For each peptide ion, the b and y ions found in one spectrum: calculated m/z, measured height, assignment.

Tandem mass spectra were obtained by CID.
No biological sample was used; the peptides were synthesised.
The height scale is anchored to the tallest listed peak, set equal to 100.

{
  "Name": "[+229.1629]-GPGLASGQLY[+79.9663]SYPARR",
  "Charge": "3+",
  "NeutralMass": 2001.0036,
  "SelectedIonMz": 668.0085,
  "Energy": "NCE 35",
  "peaks": [[250.159, 68, "y4++"], [287.192, 8, "b1"], [331.690, 38, "y5++"], [375.206, 67, "y6++"], [384.244, 11, "b2"], [402.257, 8, "y3"], [441.266, 15, "b3"], [496.721, 21, "y7++"], [499.310, 41, "y4"], [553.263, 23, "y8++"], [554.350, 71, "b4"], [617.292, 3, "y9++"], [625.387, 80, "b5"], [645.803, 41, "y10++"], [662.373, 26, "y5"], [689.319, 33, "y11++"], [712.419, 34, "b6"], [724.838, 11, "y12++"], [749.405, 9, "y6"], [769.441, 19, "b7"], [781.380, 4, "y13++"], [809.891, 11, "y14++"], [858.417, 24, "y15++"], [897.499, 59, "b8"], [914.453, 100, "b15++"], [992.435, 53, "y7"], [1010.583, 16, "b9"], [1105.519, 18, "y8"], [1233.578, 2, "y9"], [1253.613, 18, "b10"], [1290.599, 2, "y10"], [1340.645, 6, "b11"], [1377.631, 3, "y11"], [1448.668, 1, "y12"], [1503.708, 14, "b12"]]
}

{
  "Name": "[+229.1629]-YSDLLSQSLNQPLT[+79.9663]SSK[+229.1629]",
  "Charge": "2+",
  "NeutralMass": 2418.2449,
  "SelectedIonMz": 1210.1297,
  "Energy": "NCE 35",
  "peaks": [[376.276, 14, "y1"], [393.234, 4, "b1"], [463.308, 10, "y2"], [480.266, 5, "b2"], [550.340, 32, "y3"], [592.300, 1, "y8++"], [595.292, 57, "b3"], [648.842, 2, "y9++"], [692.358, 2, "y10++"], [708.377, 27, "b4"], [731.354, 5, "y4"], [756.387, 6, "y11++"], [799.903, 5, "y12++"], [821.461, 43, "b5"], [844.438, 38, "y5"], [856.445, 3, "y13++"], [908.493, 25, "b6"], [912.987, 4, "y14++"], [941.491, 38, "y6"], [970.501, 6, "y15++"], [1014.017, 6, "y16++"], [1036.551, 33, "b7"], [1069.549, 5, "y7"], [1123.583, 27, "b8"], [1183.592, 17, "y8"], [1236.667, 16, "b9"], [1296.676, 6, "y9"], [1350.710, 34, "b10"], [1383.708, 13, "y10"], [1478.769, 100, "b11"], [1575.822, 2, "b12"], [1598.799, 9, "y12"], [1688.906, 13, "b13"], [1711.883, 3, "y13"], [1824.967, 11, "y14"], [1869.920, 1, "b14"], [1939.994, 1, "y15"]]
}

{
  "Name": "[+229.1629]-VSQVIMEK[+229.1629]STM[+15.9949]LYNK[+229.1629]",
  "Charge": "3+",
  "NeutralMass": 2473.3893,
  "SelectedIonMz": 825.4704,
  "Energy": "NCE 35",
  "peaks": [[376.276, 50, "y1"], [643.398, 50, "b4"], [653.382, 50, "y3"], [687.415, 100, "b8++"], [730.931, 100, "b9++"], [756.482, 50, "b5"], [766.466, 50, "y4"], [781.455, 100, "b10++"], [794.444, 100, "y9++"], [911.515, 50, "b12++"], [1016.565, 50, "b7"], [1073.586, 100, "y14++"]]
}

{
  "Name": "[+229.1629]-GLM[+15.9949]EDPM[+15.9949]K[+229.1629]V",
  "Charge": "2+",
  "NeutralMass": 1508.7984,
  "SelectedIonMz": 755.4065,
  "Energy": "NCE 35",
  "peaks": [[676.354, 10, "b4"], [696.867, 13, "b8++"], [719.432, 100, "y4"], [791.381, 100, "b5"], [834.459, 7, "y5"]]
}

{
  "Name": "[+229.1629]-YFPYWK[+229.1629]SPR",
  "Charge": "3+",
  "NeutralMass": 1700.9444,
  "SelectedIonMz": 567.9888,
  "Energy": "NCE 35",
  "peaks": [[533.306, 75, "y6++"], [540.302, 100, "b2"], [581.832, 50, "y7++"], [655.366, 75, "y8++"], [672.381, 100, "b6++"], [715.897, 50, "b7++"], [716.462, 50, "y4"], [764.424, 50, "b8++"], [800.418, 25, "b4"]]
}

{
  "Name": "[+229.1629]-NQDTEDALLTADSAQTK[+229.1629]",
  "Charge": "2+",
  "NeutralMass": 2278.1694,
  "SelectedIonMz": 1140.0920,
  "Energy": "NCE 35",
  "peaks": [[344.213, 3, "b1"], [376.276, 10, "y1"], [472.272, 5, "b2"], [477.323, 15, "y2"], [587.299, 53, "b3"], [605.382, 15, "y3"], [674.388, 3, "y11++"], [676.419, 8, "y4"], [688.346, 6, "b4"], [731.901, 2, "y12++"], [763.451, 97, "y5"], [817.389, 21, "b5"], [878.478, 21, "y6"], [904.460, 6, "y15++"], [932.416, 100, "b6"], [949.515, 30, "y7"], [1003.453, 34, "b7"], [1050.563, 51, "y8"], [1116.537, 49, "b8"], [1163.647, 32, "y9"], [1229.621, 35, "b9"], [1276.731, 22, "y10"], [1330.669, 11, "b10"], [1347.768, 70, "y11"], [1401.706, 2, "b11"], [1462.795, 18, "y12"], [1516.733, 72, "b12"], [1591.838, 5, "y13"], [1603.765, 3, "b13"], [1674.802, 11, "b14"], [1692.885, 39, "y14"], [1802.861, 11, "b15"], [1807.912, 4, "y15"], [1903.908, 4, "b16"]]
}

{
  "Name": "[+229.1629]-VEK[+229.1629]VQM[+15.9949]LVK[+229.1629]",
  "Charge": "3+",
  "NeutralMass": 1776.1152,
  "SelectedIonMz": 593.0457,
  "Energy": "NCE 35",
  "peaks": [[188.642, 2, "y1++"], [329.239, 11, "b1"], [376.276, 52, "y1"], [408.273, 27, "b3++"], [432.265, 1, "y5++"], [457.807, 31, "b4++"], [458.281, 36, "b2"], [475.344, 32, "y2"], [481.799, 4, "y6++"], [521.837, 100, "b5++"], [588.428, 8, "y3"], [595.354, 6, "b6++"], [651.896, 23, "b7++"], [660.428, 22, "y7++"], [701.431, 33, "b8++"], [724.949, 26, "y8++"], [735.464, 12, "y4"], [815.539, 3, "b3"], [863.522, 7, "y5"], [914.608, 6, "b4"], [962.591, 3, "y6"], [1042.666, 2, "b5"]]
}

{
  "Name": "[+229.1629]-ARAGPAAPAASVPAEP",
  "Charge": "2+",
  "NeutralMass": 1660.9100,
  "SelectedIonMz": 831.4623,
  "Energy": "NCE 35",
  "peaks": [[413.203, 8, "y4"], [496.796, 1, "b9++"], [532.314, 3, "b10++"], [575.830, 13, "b11++"], [625.364, 25, "b12++"], [673.891, 2, "b13++"], [709.409, 11, "b14++"], [753.457, 1, "b6"], [773.931, 100, "b15++"], [824.494, 2, "b7"], [992.584, 1, "b9"], [1063.621, 3, "b10"], [1150.653, 3, "b11"], [1249.721, 37, "b12"]]
}

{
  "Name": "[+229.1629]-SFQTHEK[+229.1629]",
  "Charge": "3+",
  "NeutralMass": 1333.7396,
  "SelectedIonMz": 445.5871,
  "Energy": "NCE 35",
  "peaks": [[317.202, 3, "b1"], [321.692, 49, "y3++"], [372.216, 20, "y4++"], [376.276, 68, "y1"], [415.722, 34, "b5++"], [436.245, 47, "y5++"], [464.271, 19, "b2"], [480.243, 45, "b6++"], [505.318, 100, "y2"], [592.329, 27, "b3"], [642.377, 26, "y3"], [693.377, 40, "b4"], [743.425, 6, "y4"]]
}

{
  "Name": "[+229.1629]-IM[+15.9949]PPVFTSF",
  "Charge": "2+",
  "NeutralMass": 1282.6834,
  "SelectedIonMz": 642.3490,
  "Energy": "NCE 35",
  "peaks": [[253.118, 27, "y2"], [343.254, 8, "b1"], [354.166, 23, "y3"], [490.290, 35, "b2"], [501.234, 54, "y4"], [587.342, 15, "b3"], [600.303, 8, "y5"], [783.464, 100, "b5"], [794.408, 23, "y7"], [930.532, 73, "b6"], [941.444, 8, "y8"], [1031.580, 65, "b7"], [1118.612, 8, "b8"]]
}

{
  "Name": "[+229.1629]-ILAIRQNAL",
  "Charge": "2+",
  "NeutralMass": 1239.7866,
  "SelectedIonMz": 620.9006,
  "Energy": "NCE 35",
  "peaks": [[203.139, 1, "y2"], [343.254, 44, "b1"], [398.784, 24, "b5++"], [445.241, 2, "y4"], [449.777, 1, "y8++"], [456.338, 33, "b2"], [462.813, 9, "b6++"], [519.835, 29, "b7++"], [527.375, 53, "b3"], [555.353, 33, "b8++"], [601.342, 13, "y5"], [640.460, 50, "b4"], [714.426, 19, "y6"], [785.463, 45, "y7"], [796.561, 11, "b5"], [898.547, 100, "y8"], [924.619, 2, "b6"], [1038.662, 2, "b7"]]
}

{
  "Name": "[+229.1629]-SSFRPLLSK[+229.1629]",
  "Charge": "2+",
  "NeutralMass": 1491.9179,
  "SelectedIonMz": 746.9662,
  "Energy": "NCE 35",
  "peaks": [[317.202, 9, "b1"], [376.276, 35, "y1"], [404.234, 9, "b2"], [463.308, 26, "y2"], [471.819, 6, "y6++"], [515.816, 31, "b7++"], [545.353, 10, "y7++"], [551.303, 7, "b3"], [559.332, 10, "b8++"], [576.392, 14, "y3"], [588.869, 10, "y8++"], [689.476, 15, "y4"], [707.404, 55, "b4"], [786.529, 100, "y5"], [804.457, 3, "b5"], [917.541, 5, "b6"], [942.630, 5, "y6"], [1030.625, 16, "b7"], [1089.698, 8, "y7"], [1117.657, 21, "b8"], [1176.730, 8, "y8"]]
}

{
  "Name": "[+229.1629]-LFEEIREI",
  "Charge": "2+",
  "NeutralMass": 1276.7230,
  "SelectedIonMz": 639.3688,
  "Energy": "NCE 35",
  "peaks": [[343.254, 18, "b1"], [417.246, 15, "y3"], [490.323, 9, "b2"], [509.300, 32, "b6++"], [530.330, 89, "y4"], [573.821, 32, "b7++"], [619.365, 29, "b3"], [659.372, 18, "y5"], [748.408, 100, "b4"], [788.415, 8, "y6"], [861.492, 15, "b5"], [935.483, 26, "y7"]]
}

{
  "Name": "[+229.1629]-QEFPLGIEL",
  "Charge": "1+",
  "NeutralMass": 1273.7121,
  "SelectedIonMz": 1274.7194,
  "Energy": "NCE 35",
  "peaks": [[358.229, 3, "b1"], [487.271, 42, "b2"], [634.340, 92, "b3"], [641.387, 12, "y6"], [731.393, 13, "b4"], [788.455, 9, "y7"], [844.477, 42, "b5"], [901.498, 64, "b6"], [1014.582, 100, "b7"], [1143.625, 96, "b8"]]
}